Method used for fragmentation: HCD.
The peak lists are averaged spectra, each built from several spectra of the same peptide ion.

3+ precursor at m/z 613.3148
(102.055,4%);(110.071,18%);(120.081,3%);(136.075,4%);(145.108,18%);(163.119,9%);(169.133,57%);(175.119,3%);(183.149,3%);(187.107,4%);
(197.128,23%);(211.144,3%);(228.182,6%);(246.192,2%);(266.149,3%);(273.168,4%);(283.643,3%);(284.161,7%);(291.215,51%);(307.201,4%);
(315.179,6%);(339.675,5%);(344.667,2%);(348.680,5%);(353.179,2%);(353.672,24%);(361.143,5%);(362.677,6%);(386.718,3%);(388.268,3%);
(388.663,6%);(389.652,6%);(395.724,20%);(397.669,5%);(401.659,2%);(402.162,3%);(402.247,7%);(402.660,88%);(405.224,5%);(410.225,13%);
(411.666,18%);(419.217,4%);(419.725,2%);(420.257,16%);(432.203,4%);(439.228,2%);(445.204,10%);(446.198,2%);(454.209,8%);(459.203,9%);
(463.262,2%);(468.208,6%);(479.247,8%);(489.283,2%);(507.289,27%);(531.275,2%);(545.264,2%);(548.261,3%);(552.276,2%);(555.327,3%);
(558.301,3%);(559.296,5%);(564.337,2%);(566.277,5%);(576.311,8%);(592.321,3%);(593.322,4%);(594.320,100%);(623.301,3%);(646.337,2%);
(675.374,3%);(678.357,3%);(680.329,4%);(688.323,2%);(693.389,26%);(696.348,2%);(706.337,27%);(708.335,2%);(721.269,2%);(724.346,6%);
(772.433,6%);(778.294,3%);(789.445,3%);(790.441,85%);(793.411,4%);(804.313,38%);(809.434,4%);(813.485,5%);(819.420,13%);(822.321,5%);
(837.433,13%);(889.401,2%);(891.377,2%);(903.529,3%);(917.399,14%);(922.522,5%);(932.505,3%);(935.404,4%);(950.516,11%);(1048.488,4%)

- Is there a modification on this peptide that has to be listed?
  Yes, the peptide bears an iTRAQ 4-plex tag on the N-terminus, phosphorylation on S3 and an iTRAQ 4-plex tag on K14.

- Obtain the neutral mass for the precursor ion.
  1836.923 Da; that is (m/z − 1.00728) times 3.

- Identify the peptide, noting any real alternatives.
  [iTRAQ4plex]-QHS[Phospho]SGTLLPVSSEK[iTRAQ4plex]
P(correct): 90%
Alternative assignments: [iTRAQ4plex]-QHSS[Phospho]GTLLPVSSEK[iTRAQ4plex] 10%

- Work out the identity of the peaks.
  594.320 → y_4
402.660 → b_6-H2O 2+
790.441 → y_6
169.133 → PV-CO internal
291.215 → y_1
804.313 → b_6-H2O
706.337 → y_12-NH3 2+
507.289 → y_3
693.389 → y_5
197.128 → PV internal
395.724 → y_6 2+
411.666 → b_6 2+
110.071 → imm H
145.108 → whole tag
420.257 → y_2
917.399 → b_7-H2O
837.433 → b_7-H3PO4
410.225 → b_2
950.516 → b_8-H3PO4
459.203 → b_7-H2O 2+
479.247 → b_3-H3PO4
576.311 → y_4-H2O
402.247 → y_2-H2O
284.161 → PVS internal
772.433 → y_6-H2O
724.346 → b_6-H3PO4
362.677 → b_6-H3PO4 2+
468.208 → b_7 2+
361.143 → b_5 2+
822.321 → b_6
566.277 → b_4-H3PO4
419.217 → b_7-H3PO4 2+
102.055 → imm E
1048.488 → b_8
273.168 → b_1
187.107 → VS internal
935.404 → b_7
903.529 → y_7
283.643 → b_4-H3PO4 2+
623.301 → b_5-H3PO4
386.718 → y_6-H2O 2+
675.374 → y_5-H2O
183.149 → LP-CO internal
266.149 → PVS-H2O internal
211.144 → LP internal
489.283 → y_3-H2O
419.725 → b_7-H3PO4 2+ isotope